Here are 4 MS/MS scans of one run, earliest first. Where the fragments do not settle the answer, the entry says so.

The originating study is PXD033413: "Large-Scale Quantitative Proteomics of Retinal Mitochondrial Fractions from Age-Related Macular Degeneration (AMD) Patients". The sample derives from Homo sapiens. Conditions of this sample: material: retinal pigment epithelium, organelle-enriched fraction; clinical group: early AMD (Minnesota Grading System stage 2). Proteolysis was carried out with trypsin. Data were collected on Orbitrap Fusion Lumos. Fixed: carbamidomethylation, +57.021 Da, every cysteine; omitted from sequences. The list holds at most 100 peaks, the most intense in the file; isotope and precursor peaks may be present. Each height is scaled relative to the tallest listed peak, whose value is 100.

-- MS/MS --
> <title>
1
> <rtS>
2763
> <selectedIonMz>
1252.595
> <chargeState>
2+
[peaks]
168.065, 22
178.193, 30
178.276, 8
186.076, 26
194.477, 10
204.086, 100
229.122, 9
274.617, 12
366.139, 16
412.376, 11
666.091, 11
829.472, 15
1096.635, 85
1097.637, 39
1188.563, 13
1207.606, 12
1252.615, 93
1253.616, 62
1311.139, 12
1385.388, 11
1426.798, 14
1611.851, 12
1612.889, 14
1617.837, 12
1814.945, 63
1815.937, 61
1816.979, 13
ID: AN[+892.3172]TTQPGIVEGGQVLK
Posterior probability: 90%
Calculated mass: 2503.1800 Da | From protein: Integrin alpha-V (ITGAV, P06756) | Residues whose order the peaks leave open: A1-N2, T3-Q5, P6-I8, V9-K16
Peak assignments: HexNAc-2H2O 168.07 | HexNAc-H2O 186.08 | HexNAc 204.09 | HexHexNAc 366.14 | y8 829.47 | y11 1096.64 | y11 iso1 1097.64 | y14 1426.80 | Y0 1611.85 | Y1 1814.95 | Y1 iso1 1815.94

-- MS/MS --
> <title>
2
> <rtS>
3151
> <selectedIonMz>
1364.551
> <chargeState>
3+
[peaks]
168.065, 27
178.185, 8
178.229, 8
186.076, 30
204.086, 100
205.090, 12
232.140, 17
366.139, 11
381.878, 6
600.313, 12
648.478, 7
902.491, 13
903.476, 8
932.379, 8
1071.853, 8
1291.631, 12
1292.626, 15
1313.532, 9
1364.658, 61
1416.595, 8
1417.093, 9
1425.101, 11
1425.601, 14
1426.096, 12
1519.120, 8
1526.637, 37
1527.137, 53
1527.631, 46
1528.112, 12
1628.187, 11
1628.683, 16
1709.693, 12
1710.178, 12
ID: none found

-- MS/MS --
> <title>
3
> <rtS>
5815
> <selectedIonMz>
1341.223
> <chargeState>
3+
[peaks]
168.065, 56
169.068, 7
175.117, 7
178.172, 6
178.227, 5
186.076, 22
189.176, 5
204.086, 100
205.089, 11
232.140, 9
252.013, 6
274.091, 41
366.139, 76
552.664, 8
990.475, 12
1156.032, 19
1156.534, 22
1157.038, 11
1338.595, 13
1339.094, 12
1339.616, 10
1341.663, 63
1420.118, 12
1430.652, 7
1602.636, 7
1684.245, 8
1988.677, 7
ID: YSLNVTYNYPVHYFDGR with an N-glycan of about 1914 Da, composition not settled
Posterior probability: 90%
Peak assignments: HexNAc-2H2O 168.07 | HexNAc-2H2O iso1 169.07 | y1 175.12 | HexNAc-H2O 186.08 | HexNAc 204.09 | HexNAc iso1 205.09 | y2 232.14 | NeuAc-H2O 274.09 | HexHexNAc 366.14 | y8 990.48 | Y1 2+ 1156.03 | Y1 2+ iso1 1156.53 | Y1 2+ iso2 1157.04 | Y3 2+ 1338.60 | Y3 2+ iso1 1339.09 | y11 1430.65

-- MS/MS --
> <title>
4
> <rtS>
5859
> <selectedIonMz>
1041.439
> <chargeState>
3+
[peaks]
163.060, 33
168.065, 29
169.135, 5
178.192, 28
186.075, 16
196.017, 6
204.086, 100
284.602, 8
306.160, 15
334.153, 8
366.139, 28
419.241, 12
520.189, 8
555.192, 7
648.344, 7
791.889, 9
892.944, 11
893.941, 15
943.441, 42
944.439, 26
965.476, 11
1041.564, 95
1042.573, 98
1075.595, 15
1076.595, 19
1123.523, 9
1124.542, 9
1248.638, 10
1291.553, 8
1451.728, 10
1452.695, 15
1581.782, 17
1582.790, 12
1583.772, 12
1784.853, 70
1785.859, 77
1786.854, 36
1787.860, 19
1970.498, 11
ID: not identified